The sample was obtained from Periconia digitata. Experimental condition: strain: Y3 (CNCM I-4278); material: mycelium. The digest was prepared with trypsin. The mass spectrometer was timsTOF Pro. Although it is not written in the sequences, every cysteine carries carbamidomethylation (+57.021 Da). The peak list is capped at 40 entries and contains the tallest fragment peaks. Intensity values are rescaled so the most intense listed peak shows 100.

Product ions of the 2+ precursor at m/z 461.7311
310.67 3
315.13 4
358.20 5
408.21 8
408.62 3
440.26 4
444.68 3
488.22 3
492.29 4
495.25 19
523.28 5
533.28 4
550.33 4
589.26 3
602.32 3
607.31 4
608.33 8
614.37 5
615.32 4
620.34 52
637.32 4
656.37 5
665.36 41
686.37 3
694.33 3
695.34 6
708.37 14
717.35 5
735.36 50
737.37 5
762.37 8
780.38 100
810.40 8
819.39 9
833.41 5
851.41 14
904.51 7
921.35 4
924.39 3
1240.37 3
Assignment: AADGLSFGGK
Certainty: almost certain, 99%
Elemental formula: C40H63N11O14
Precursor mass error: -8.6 ppm
Matched intensity: 45%
Protein: Amidohydrolase 3 domain-containing protein (PDIGIT_LOCUS11048, A0A9W4ULK8)
Location: 653-662
Stretches of unproven order: S6-K10
Annotated peaks: 780.38 (y8), 665.36 (y7), 495.25 (y5), 851.41 (y9), 608.33 (y6), 762.37 (y8-H2O), 833.41 (y9-H2O), 315.13 (b4)